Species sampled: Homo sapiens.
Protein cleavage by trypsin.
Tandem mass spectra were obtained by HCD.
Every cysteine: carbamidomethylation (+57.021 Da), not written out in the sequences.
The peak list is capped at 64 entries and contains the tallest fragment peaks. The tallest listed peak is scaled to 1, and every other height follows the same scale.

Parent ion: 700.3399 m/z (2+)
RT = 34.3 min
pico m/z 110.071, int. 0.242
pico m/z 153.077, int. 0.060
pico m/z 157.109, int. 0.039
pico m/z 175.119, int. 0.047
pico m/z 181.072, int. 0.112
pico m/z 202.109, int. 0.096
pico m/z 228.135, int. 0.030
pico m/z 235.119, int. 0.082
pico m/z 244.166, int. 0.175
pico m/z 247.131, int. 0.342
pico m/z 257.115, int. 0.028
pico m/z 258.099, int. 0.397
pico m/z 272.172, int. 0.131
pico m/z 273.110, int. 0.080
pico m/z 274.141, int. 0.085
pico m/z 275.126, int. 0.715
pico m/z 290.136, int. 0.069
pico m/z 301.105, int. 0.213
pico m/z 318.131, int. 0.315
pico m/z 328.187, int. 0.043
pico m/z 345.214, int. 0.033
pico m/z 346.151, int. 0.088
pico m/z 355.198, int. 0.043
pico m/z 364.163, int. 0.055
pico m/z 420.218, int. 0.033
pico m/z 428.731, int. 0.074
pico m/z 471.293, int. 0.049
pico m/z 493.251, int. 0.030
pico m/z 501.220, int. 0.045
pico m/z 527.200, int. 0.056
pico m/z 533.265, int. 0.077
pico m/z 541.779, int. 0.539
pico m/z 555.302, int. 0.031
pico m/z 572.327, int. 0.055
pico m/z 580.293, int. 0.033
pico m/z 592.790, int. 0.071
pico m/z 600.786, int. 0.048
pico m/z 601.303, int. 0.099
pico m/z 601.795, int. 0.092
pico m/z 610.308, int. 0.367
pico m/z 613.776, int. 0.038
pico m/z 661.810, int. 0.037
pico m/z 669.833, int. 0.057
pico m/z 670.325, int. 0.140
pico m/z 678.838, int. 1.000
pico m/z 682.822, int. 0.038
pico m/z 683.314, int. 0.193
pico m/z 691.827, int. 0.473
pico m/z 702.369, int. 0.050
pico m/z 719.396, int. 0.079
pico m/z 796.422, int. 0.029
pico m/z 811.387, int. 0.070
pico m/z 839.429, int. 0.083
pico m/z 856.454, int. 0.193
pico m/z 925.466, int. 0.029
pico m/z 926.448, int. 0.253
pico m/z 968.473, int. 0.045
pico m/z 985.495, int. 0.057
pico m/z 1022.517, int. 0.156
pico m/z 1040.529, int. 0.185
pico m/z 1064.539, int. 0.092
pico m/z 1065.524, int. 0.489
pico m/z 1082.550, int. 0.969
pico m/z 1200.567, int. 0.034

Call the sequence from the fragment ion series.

The precursor ion at m/z 700.3399 carries charge 2+, so its neutral mass is 1398.665 Da.

From a start of water plus a proton (19.018), the y ions read from the C-terminal end:
y1 175.119: +156.101 = R
y2 272.172: +97.053 = P
y? 572.327: +300.155 = unidentified residues
y? 719.396: +147.069 = F
y? 856.454: +137.058 = H
y? 985.495: +129.041 = E
y? 1082.550: +97.055 = P
From the final y ion to the whole peptide (MH+): 317.12 = a gap consistent with M + W

The b series goes from the N-terminus, and its starting value is a proton (1.007):
b1 181.072: +180.065 = H with the terminal +43.01
b2 318.131: +137.059 = H

Sequence with mass gaps: (carb)-HHPEHF{300.155}PR.

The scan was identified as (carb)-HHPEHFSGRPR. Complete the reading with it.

300.155 = SGR (calculated 300.155)
The peptide's calculated mass is 1398.665 Da.

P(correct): 99%
Peak annotations: 110.071 (imm(H)); 153.077 (a1); 157.109 (y1-H2O); 175.119 (y1); 181.072 (b1); 235.119 (int HP); 272.172 (y2); 290.136 (a2); 318.131 (b2); 346.151 (int HPE-H2O); 364.163 (int HPE); 420.218 (y7-NH3^2+); 428.731 (y7^2+); 493.251 (y8^2+); 501.220 (int HPEH); 533.265 (y9-NH3^2+); 541.779 (y9^2+); 555.302 (y5-NH3); 572.327 (y5); 601.303 (y10-H2O^2+); 601.795 (y10-NH3^2+); 610.308 (y10^2+); 691.827 (precursor-NH3^2+); 702.369 (y6-NH3); 719.396 (y6); 839.429 (y7-NH3); 856.454 (y7); 968.473 (y8-NH3); 985.495 (y8); 1064.539 (y9-H2O); 1065.524 (y9-NH3); 1082.550 (y9)